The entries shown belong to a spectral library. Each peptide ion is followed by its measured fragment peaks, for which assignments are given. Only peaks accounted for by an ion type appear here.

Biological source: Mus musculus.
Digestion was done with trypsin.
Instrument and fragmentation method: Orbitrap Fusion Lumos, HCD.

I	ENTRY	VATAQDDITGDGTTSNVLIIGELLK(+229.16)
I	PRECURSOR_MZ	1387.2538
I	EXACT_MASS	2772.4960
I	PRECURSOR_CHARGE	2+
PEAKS
[788.508,1.000] "y(5)"
[901.591,0.780] "y(6)"
[376.276,0.658] "y(1)"
[1014.675,0.402] "y(7)"
[1127.759,0.368] "y(8)"
[489.360,0.354] "y(2)"
[602.444,0.340] "y(3)"
[230.170,0.230] "tag ion"
[359.120,0.176] "int(QDD)"
[731.487,0.147] "y(4)"
[254.150,0.123] "b(3)-H2O"
[1428.906,0.114] "y(11) 13C"
[1688.021,0.109] "y(14) 13C"
[272.160,0.105] "b(3)"
[173.092,0.104] "int(AT)"
[701.310,0.103] "b(7)"
[325.187,0.102] "b(4)-H2O"
[430.157,0.094] "int(AQDD)"
[200.103,0.093] "int(AQ)"
[1427.903,0.092] "y(11)"
[244.093,0.091] "int(QD)"
[301.151,0.089] "int(TAQ)"
[1226.828,0.089] "y(9)"
[1340.870,0.078] "y(10)"
[171.113,0.077] "b(2)"
[1529.953,0.075] "y(12) 13C"
[1687.021,0.074] "y(14)"
[1528.951,0.067] "y(12)"
[416.178,0.064] "int(TAQD)"
[315.130,0.059] "int(AQD)"
[683.300,0.057] "b(7)-H2O"
[344.145,0.056] "int(DDI)"
[300.155,0.056] "int(IGE)"
[413.240,0.044] "int(IIGE)"
[372.188,0.043] "int(ATAQ)"
[145.097,0.041] "int(AT-CO)"
[1859.070,0.040] "y(16)"
[445.193,0.040] "int(DDIT)"
[414.235,0.039] "int(SNVL)"
[472.204,0.038] "int(QDDI)"
[883.582,0.038] "y(6)-H2O"
[471.256,0.037] "b(5)"
[143.118,0.035] "a(2)"
Match probability: 99%

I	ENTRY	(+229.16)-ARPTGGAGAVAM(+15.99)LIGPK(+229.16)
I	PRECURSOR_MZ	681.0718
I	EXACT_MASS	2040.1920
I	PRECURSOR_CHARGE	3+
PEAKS
[530.350,1.000] "y(3)"
[570.332,0.747] "b(11)²⁺ 13C"
[569.831,0.624] "b(11)²⁺"
[376.276,0.464] "y(1)"
[473.329,0.432] "y(2)"
[534.312,0.412] "b(10)²⁺"
[643.434,0.383] "y(4)"
[230.170,0.325] "tag ion"
[643.348,0.293] "b(12)²⁺"
[484.778,0.271] "b(9)²⁺"
[968.547,0.219] "b(9)"
[1039.621,0.183] "a(10)"
[1139.656,0.147] "b(11) 13C"
[940.552,0.147] "a(9)"
[756.518,0.119] "y(5)"
[1068.619,0.116] "b(10) 13C"
[1138.653,0.112] "b(11)"
[1111.659,0.108] "a(11) 13C"
[1067.616,0.098] "b(10)"
[1110.657,0.095] "a(11)"
[897.505,0.081] "b(8)"
[839.555,0.079] "y(6)-CH4SO"
[449.259,0.078] "b(8)²⁺"
[1221.691,0.070] "b(12)-CH4SO"
[951.521,0.052] "b(9)-NH3"
[219.080,0.046] "int(AM(+15.99))"
[911.596,0.046] "y(7)-CH4SO 13C"
[910.593,0.043] "y(7)-CH4SO"
Match probability: 99%

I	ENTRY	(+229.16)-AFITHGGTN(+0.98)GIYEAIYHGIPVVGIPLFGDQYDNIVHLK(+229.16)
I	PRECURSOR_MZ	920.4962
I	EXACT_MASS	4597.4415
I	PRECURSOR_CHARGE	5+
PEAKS
[832.422,1.000] "b(14)²⁺ 13C"
[831.920,0.847] "b(14)²⁺"
[626.419,0.820] "y(3)"
[376.276,0.772] "y(1)"
[489.360,0.584] "y(2)"
[725.487,0.553] "y(4)"
[796.903,0.507] "b(13)²⁺ 13C"
[662.408,0.464] "b(4)"
[888.964,0.445] "b(15)²⁺ 13C"
[944.512,0.419] "y(14)²⁺"
[565.296,0.398] "b(9)²⁺"
[796.402,0.387] "b(13)²⁺"
[353.219,0.381] "int(PVVG)"
[650.349,0.361] "b(11)²⁺"
[1889.019,0.344] "y(14) 13C"
[169.133,0.327] "int(PV-CO)"
[561.360,0.288] "b(3)"
[230.170,0.275] "tag ion"
[888.462,0.273] "b(15)²⁺"
[732.382,0.257] "b(12)²⁺ 13C"
[1067.536,0.250] "b(18)²⁺ 13C"
[711.692,0.248] "b(18)³⁺"
[1124.078,0.247] "b(19)²⁺ 13C"
[136.076,0.244] "Imm-Y"
[952.613,0.221] "y(6)"
[1067.640,0.208] "y(7)"
[197.128,0.207] "int(PV)"
[448.276,0.202] "b(2)"
[1531.813,0.197] "y(11) 13C"
[183.149,0.196] "int(IP-CO)"
[731.881,0.188] "b(12)²⁺"
[839.446,0.187] "y(12)²⁺"
[594.309,0.185] "b(10)²⁺ 13C"
[211.144,0.180] "int(IP)"
[120.081,0.179] "Imm-F"
[358.151,0.177] "int(YHG)"
[1888.014,0.173] "y(14)"
[195.088,0.169] "int(HG)"
[1129.585,0.163] "b(9)"
[644.397,0.160] "b(4)-H2O"
[1530.812,0.157] "y(11)"
[428.748,0.154] "b(6)²⁺"
[593.807,0.152] "b(10)²⁺"
[838.571,0.152] "y(5)"
[799.467,0.150] "b(5)"
[1067.036,0.150] "b(18)²⁺"
[1123.577,0.145] "b(19)²⁺"
Match probability: 95%